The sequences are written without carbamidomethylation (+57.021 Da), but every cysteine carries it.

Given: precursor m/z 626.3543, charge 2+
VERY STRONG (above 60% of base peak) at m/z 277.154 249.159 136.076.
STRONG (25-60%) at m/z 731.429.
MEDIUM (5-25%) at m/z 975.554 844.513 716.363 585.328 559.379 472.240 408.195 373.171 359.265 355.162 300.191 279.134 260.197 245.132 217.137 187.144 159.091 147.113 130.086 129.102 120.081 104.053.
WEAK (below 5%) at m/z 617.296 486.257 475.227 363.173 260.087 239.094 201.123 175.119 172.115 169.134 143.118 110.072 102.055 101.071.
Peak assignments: {"y1 +K": 147.113, "y2 +L": 260.197, "y3 +V": 359.265, "y5 +SL": 559.379, "y7 +GD": 731.429, "y8 +L": 844.513, "y9 +M": 975.554, "b2 +YL": 277.154, "b3 +M": 408.195, "y1-H2O": 129.102, "y1-NH3": 130.086, "a2": 249.159, "internal SL": 201.123, "internal LM-CO": 217.137, "internal LM": 245.132, "internal GDS": 260.087, "internal SLV": 300.191, "internal LGDS": 373.171, "Imm-M": 104.053, "Imm-Y": 136.076}
Interpretation: YLMLGDSLVLK
Estimated confidence: very strong, 99%
Matched intensity: 79%
Bond coverage: 7 of 10
Organism: Homo sapiens
Order not fixed by the main ion series: Y1-L2, G5-D6, S7-L8

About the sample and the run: The sample under study is from Homo sapiens. The sample: run type: fraction series; strain: HCCLM3; material: cells; health: hepatocellular carcinoma; method: Q Exactive, data-dependent LC-MS/MS. Dissociation method: HCD.